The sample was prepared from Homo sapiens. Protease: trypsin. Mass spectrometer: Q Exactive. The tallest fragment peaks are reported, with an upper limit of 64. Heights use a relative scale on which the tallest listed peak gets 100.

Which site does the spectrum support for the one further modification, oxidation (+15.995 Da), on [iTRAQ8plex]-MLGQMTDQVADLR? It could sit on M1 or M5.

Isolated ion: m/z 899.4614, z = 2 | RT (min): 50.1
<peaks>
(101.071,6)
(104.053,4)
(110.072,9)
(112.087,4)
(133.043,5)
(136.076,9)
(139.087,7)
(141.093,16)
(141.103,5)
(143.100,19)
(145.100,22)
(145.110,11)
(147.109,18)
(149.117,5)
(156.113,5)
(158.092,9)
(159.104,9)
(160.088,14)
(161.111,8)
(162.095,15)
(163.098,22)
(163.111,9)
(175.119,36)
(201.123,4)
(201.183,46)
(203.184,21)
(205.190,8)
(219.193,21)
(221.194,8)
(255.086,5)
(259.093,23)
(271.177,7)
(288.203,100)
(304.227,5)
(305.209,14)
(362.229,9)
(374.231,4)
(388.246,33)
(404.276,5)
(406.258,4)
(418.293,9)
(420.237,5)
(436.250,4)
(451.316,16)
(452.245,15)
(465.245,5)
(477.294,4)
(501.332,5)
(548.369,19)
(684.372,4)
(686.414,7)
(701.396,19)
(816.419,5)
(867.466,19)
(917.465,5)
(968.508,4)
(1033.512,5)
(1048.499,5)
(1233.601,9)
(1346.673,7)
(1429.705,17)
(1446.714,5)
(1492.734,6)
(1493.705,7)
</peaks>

Judged by b1 at 452.245, y11 at 1233.601 and y12 at 1346.673, the fit is to M1 and not to M5. The site is M1: [iTRAQ8plex]-M[Oxidation]LGQMTDQVADLR.

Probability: 99%
Interpreted peaks: immonium Q 101.071 | immonium M 104.053 | immonium R-17 112.087 | y1-17 158.092 | y1 175.119 | y2-17 271.177 | y2 288.203 | b1 452.245 | b2-64 501.332 | y6-17 684.372 | b4-64 686.414 | y6 701.396 | y7 816.419 | prec-64^2 867.466 | y8 917.465 | y9 1048.499 | y11 1233.601 | y12 1346.673 | b11-64 1446.714 | b11-18 1492.734 | b11-17 1493.705